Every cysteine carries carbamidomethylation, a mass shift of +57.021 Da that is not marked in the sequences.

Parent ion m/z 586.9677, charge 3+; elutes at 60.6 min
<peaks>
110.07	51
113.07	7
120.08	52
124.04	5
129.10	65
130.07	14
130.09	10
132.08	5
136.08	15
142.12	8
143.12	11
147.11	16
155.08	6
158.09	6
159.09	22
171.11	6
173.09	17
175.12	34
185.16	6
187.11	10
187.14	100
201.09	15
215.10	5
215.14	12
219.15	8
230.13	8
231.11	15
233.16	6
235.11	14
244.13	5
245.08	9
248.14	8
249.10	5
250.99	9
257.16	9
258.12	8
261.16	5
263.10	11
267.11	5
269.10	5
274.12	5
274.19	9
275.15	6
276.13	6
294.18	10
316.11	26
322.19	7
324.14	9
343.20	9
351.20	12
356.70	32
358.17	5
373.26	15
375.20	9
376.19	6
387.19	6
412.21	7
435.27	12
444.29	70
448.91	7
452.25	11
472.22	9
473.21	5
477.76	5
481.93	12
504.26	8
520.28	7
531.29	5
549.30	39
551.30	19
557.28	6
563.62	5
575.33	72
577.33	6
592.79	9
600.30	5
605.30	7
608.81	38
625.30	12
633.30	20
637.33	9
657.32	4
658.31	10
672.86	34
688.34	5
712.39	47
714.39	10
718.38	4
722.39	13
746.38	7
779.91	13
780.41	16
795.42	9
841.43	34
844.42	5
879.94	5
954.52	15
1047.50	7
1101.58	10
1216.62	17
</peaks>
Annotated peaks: y1 = 175.12, y2 = 274.19, y3 = 373.26, y4 = 444.29, y5 = 575.33, y6 = 712.39, y6++ = 356.70, y7 = 841.43, y8 = 954.52, y8++ = 477.76, y9 = 1101.58, y9++ = 551.30, y10 = 1216.62, y10++ = 608.81, y11++ = 672.86, y12++ = 722.39, y12+++ = 481.93, y13++ = 779.91, y14++ = 844.42, b2 = 201.09, b3 = 316.11, b6 = 658.31, b9 = 1047.50, b10++ = 592.79, y1-NH3 = 158.09, y2-NH3 = 257.16, y7-H2O++ = 412.21, y10-NH3++ = 600.30, a2 = 173.09, p++ = 879.94, AV-CO internal = 143.12, AV internal = 171.11, DV-CO internal = 187.11, DV internal = 215.10, FL-CO internal = 233.16, DF-CO internal = 235.11, KD internal = 244.13, ED internal = 245.08, EH-H2O internal = 249.10, FL internal = 261.16, DF internal = 263.10, EH internal = 267.11, HM internal = 269.10, DVK internal = 343.20, DFL internal = 376.19, Imm-H = 110.07, Imm-F = 120.08, y13++ 13C = 780.41
Best match: AEDVKDFLEHMAVVR (very strong)
Mods: none
Molecular formula: C77H123N21O24S
Mass error: +2.4 ppm
Matched intensity: 57%
Bond coverage: 14 of 14
Protein's organism: Homo sapiens
Precursor neutral mass: 1757.881 Da
Order taken from the database: none

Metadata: organism=Homo sapiens. Fragmentation method: HCD.